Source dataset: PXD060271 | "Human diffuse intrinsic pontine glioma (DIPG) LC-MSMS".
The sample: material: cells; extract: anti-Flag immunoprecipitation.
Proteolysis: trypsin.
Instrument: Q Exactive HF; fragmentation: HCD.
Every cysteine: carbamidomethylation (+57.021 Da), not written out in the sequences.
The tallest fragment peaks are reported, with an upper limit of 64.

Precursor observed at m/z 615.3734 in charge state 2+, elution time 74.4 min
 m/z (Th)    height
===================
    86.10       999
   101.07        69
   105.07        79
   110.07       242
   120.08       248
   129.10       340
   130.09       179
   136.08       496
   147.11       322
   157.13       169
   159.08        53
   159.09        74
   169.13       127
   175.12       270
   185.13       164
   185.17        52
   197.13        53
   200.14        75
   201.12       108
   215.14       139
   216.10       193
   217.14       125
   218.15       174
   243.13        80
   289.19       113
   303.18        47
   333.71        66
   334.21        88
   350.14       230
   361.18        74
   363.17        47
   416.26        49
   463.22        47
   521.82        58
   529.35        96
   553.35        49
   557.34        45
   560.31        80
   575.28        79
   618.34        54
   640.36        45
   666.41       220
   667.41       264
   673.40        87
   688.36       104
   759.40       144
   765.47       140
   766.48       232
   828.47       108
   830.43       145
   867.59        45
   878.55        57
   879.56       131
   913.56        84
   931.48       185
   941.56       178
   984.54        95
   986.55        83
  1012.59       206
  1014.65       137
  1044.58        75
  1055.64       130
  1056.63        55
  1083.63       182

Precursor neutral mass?
Computed: 1228.732 Da. Method: (m/z − 1.00728) × 2.

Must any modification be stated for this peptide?
The answer is no.

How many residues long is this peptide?
Residues: 11.

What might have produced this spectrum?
{"SQFVRPLIAAK": "99%"}

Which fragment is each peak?
  147.11 y1
  218.15 y2
  289.19 y3
  867.59 y8
  1014.65 y9
  216.10 b2
  363.17 b3
  618.34 b5
  828.47 b7
  941.56 b8
  1012.59 b9
  1083.63 b10
  129.10 y1-18
  130.09 y1-17
  200.14 y2-18
  201.12 y2-17
  913.56 a8
  1055.64 a10
  86.10 immonium L/I
  101.07 immonium Q
  120.08 immonium F

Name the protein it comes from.
Chromodomain-helicase-DNA-binding protein 4 (CHD4, Q14839), residues 182 to 192.